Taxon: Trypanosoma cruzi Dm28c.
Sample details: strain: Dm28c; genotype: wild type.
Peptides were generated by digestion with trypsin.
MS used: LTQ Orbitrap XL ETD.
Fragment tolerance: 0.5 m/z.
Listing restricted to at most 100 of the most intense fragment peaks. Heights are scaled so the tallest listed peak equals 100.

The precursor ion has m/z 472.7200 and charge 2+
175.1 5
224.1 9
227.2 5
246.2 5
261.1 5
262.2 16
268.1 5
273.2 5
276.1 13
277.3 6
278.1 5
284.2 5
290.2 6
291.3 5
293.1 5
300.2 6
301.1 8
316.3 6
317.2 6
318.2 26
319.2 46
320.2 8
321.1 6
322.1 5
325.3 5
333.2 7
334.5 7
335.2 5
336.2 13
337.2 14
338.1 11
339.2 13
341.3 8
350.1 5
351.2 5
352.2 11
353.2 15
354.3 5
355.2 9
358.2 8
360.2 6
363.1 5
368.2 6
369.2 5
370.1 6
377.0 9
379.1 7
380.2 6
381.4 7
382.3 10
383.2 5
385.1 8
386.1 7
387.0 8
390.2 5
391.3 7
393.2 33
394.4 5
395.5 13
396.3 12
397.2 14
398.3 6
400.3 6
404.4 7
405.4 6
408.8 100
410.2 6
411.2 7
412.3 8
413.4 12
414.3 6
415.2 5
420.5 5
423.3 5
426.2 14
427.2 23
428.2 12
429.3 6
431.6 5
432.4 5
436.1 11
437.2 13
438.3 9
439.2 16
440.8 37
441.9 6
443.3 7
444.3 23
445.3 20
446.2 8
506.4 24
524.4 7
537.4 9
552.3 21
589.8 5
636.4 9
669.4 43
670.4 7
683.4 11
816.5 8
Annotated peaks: [(175.1, "y1"), (262.2, "y2"), (393.2, "y3"), (506.4, "y4"), (669.4, "y5"), (816.5, "y6"), (408.8, "y6++"), (444.3, "y7++"), (276.1, "b3"), (439.2, "b4"), (552.3, "b5"), (683.4, "b6"), (394.4, "y3 isotope"), (670.4, "y5 isotope")]
Sequence: GAM[+15.9949]YLMSR (almost certain)
Modifications: oxidation on M3
Chemical formula: C39H65N11O12S2
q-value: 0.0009